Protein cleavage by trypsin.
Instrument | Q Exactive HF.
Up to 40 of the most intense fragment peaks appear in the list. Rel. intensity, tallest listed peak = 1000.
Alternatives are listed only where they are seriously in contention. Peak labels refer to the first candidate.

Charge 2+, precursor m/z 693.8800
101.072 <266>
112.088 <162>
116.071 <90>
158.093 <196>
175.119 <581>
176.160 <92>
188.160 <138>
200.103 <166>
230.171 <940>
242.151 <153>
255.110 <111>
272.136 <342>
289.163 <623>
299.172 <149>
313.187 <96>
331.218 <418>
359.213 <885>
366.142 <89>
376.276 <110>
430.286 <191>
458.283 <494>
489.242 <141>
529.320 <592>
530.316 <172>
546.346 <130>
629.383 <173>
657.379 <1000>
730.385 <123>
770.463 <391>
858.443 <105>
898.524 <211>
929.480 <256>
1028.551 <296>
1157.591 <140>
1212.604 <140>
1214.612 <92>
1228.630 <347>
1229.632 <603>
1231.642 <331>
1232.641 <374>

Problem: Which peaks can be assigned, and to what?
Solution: 175.119 is y1, 289.163 is y2, 489.242 is y4, 730.385 is y6, 858.443 is y7, 929.480 is y8, 1028.551 is y9, 359.213 is b1, 458.283 is b2, 529.320 is b3, 657.379 is b4, 770.463 is b5, 898.524 is b6, 158.093 is y1-NH3, 272.136 is y2-NH3, 331.218 is a1, 430.286 is a2, 629.383 is a4, 200.103 is int AQ, 242.151 is int QL, 299.172 is int VAQ, 313.187 is int AQL, 101.072 is Imm-Q, 112.088 is Imm-R-NH3, 230.171 is whole tag

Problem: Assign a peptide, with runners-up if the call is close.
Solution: [+229.1629]-EVAQLQAENR (90%)

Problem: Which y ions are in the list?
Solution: y1, y2, y4, y6, y7, y8 and y9.

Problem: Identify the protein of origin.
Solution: Threonine--tRNA ligase 2, cytoplasmic (Tars3, Q8BLY2), residues 53 to 62.